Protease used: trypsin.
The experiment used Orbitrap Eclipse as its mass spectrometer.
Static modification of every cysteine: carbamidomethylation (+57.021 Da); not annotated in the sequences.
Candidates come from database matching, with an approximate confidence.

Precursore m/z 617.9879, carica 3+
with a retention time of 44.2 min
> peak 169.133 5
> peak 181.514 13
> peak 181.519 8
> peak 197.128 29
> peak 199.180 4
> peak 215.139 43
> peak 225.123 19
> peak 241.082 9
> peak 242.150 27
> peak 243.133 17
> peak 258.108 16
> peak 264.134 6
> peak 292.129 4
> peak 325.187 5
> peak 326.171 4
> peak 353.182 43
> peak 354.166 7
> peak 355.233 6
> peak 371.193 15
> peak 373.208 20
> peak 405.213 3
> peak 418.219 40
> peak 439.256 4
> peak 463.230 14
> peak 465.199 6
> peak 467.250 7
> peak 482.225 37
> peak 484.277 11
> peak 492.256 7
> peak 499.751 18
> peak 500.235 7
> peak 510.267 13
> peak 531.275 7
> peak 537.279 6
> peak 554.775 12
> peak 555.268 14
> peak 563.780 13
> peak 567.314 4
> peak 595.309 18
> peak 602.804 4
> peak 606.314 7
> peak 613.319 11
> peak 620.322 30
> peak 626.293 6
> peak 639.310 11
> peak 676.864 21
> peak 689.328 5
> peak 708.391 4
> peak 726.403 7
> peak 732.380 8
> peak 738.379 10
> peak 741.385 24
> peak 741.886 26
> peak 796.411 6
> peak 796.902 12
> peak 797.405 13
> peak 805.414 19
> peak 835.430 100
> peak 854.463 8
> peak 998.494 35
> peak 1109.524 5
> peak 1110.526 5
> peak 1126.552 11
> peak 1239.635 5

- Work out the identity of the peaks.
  [(373.208, "y3 +PEK"), (510.267, "y4 +H"), (639.310, "y5 +E"), (738.379, "y6 +V"), (835.430, "y7 +P"), (418.219, "y7²⁺"), (998.494, "y8 +Y"), (499.751, "y8²⁺"), (1126.552, "y9 +Q"), (563.780, "y9²⁺"), (1239.635, "y10 +I"), (620.322, "y10²⁺"), (676.864, "y11²⁺ +L"), (741.385, "y12²⁺ +E"), (805.414, "y13²⁺ +Q"), (537.279, "y13³⁺"), (243.133, "b2 +EL"), (371.193, "b3 +Q"), (500.235, "b4 +E"), (613.319, "b5 +L"), (726.403, "b6 +I"), (854.463, "b7 +Q"), (492.256, "y4-H2O"), (1109.524, "y9-NH3"), (554.775, "y9-H2O²⁺"), (555.268, "y9-NH3²⁺"), (732.380, "y12-H2O²⁺"), (796.411, "y13-H2O²⁺"), (796.902, "y13-NH3²⁺"), (225.123, "b2-H2O"), (353.182, "b3-H2O"), (354.166, "b3-NH3"), (482.225, "b4-H2O"), (595.309, "b5-H2O"), (708.391, "b6-H2O"), (215.139, "a2"), (169.133, "internal PV-CO"), (197.128, "internal PV"), (242.150, "internal LQ"), (258.108, "internal QE"), (264.134, "internal QY-CO"), (292.129, "internal QY"), (326.171, "internal PVE"), (355.233, "internal LIQ"), (405.213, "internal IQY"), (463.230, "internal PVEH"), (484.277, "internal LQEL"), (689.328, "internal PVEHPE"), (741.886, "y12²⁺ isotope"), (797.405, "y13-NH3²⁺ isotope"), (1110.526, "y9-NH3 isotope")]

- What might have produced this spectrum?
  ELQELIQYPVEHPEK
Confidence in the match: 99%